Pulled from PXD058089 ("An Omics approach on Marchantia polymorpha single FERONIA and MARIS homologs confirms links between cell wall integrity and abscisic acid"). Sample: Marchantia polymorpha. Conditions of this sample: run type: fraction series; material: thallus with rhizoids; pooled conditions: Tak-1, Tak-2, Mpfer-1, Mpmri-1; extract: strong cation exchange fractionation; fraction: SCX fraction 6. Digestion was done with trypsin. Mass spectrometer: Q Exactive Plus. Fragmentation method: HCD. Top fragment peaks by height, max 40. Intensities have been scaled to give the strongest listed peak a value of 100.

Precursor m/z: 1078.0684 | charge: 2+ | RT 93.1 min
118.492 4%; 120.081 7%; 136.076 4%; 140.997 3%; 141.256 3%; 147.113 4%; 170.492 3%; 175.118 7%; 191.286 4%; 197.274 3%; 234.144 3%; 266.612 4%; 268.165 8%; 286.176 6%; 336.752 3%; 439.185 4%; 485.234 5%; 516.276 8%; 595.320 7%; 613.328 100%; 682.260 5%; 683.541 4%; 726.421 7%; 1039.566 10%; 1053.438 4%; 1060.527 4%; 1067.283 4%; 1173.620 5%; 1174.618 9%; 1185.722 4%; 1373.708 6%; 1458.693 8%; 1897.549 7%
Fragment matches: y1 +K (147.11); y2 +S (234.14); y5 +PGQ (516.28); y6 +P (613.33); y7 +L (726.42); b3 +ATL (286.18); y6-H2O (595.32); b3-H2O (268.17)
Best candidate: ATLVQALDDM[Oxidation]LEILPPGQSK, good
Modifications: oxidation on M10; Calculated monoisotopic mass: 2154.1242 Da; Matched intensity: 53%; Backbone bonds with an ion: 6 of 19; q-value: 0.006; Observed mass: 2154.122 Da